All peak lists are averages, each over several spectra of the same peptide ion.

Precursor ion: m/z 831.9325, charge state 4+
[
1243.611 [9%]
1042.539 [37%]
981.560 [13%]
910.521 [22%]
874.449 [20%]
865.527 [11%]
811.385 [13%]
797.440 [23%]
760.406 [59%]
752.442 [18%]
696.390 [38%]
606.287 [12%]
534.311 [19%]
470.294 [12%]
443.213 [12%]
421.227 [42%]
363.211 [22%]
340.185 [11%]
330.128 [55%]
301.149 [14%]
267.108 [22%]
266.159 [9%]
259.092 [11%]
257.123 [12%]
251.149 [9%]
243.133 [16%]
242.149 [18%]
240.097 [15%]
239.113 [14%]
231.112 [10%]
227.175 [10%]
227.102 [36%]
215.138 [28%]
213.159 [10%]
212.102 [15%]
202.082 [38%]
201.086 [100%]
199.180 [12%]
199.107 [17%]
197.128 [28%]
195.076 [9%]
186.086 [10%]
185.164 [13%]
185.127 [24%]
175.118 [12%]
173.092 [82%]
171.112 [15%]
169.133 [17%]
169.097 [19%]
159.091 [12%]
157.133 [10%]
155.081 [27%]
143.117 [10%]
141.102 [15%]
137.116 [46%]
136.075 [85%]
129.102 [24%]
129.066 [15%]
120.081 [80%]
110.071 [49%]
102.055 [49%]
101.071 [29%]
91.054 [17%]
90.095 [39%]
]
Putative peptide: AEEIVASNPEK(+8.01)YLLLQQFSNPANPEIHEK(+8.01) (confidence 0.90)
Modified residues: a heavy SILAC label on K11 and a heavy SILAC label on K29
Elemental formula: C136[13C]12H230N34[15N]4O48
Calculated monoisotopic mass: 3323.7009 Da
Backbone bonds with an ion: 9 of 28
From protein: Cysteine synthase A (cysK, P0ABK5)
Protein positions: 127-155
Taxon: Escherichia coli
Fragment annotation: imm. Q at 101.071, imm. E at 102.055, imm. H at 110.071, imm. F at 120.081, imm. Y at 136.075, y1-H2O at 137.116, internal PA-CO at 141.102, internal VA-CO at 143.117, internal PA at 169.097, internal VA at 171.112, a2 at 173.092, internal IV-CO at 185.164, internal AN at 186.086, internal PE-CO at 199.107, internal LL-CO at 199.180, b2 at 201.086, internal SN at 202.082, internal NP at 212.102, internal IV at 213.159, internal EI-CO at 215.138, internal PE at 227.102, internal LL at 227.175, internal HE-CO at 239.113, internal LQ at 242.149, internal EI at 243.133, internal IH at 251.149, internal QQ at 257.123, internal EE at 259.092, y2-H2O at 266.159, internal HE at 267.108, b3 at 330.128, internal PEI at 340.185, internal PEK(+8.01) at 363.211, y3 at 421.227, b4 at 443.213, y4 at 534.311, internal PEIHE at 606.287, internal PEK(+8.01)YLL at 752.442, y6 at 760.406, y7 at 874.449, y9 at 1042.539, y11 at 1243.611

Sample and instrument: Origin (species): Escherichia coli. The fragments were produced by HCD.